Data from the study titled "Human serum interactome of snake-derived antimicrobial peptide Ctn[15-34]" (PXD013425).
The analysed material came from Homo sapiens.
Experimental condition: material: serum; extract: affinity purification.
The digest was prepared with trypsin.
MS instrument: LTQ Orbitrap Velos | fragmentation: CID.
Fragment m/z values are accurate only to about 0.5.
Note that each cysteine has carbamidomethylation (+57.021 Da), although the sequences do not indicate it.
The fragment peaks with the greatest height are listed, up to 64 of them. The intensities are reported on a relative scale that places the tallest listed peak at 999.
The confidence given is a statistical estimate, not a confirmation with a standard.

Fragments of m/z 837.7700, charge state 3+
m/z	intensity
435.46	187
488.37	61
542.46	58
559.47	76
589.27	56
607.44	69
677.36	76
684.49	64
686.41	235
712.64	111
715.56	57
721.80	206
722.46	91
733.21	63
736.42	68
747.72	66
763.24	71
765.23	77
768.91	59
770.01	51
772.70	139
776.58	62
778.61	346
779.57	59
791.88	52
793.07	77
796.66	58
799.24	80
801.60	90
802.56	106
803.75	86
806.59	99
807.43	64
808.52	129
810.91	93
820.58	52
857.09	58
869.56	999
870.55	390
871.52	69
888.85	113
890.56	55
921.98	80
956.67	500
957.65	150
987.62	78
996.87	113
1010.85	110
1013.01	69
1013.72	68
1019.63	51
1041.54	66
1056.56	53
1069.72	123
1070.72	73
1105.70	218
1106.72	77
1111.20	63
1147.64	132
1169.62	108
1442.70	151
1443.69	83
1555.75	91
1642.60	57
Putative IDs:
- VTASDPLDTLGS[Formyl]EGALSPGGVASLLR	0.35
- VTASDPLDT[Formyl]LGSEGALSPGGVASLLR	0.35
The fragments leave the site open.
Assignments (best match):
869.56 y9
956.67 y10
778.61 b16++
686.41 b14++
721.80 b15++ or y15++
435.46 y9++
1442.70 b15
957.65 y10 isotope
772.70 y8
1069.72 y11
806.59 y17++
1555.75 b16
1443.69 b15 isotope
559.47 y5
677.36 b14-H2O++
684.49 b7
488.37 y4
857.09 y18++
542.46 y5-NH3
715.56 y7
1019.63 y21++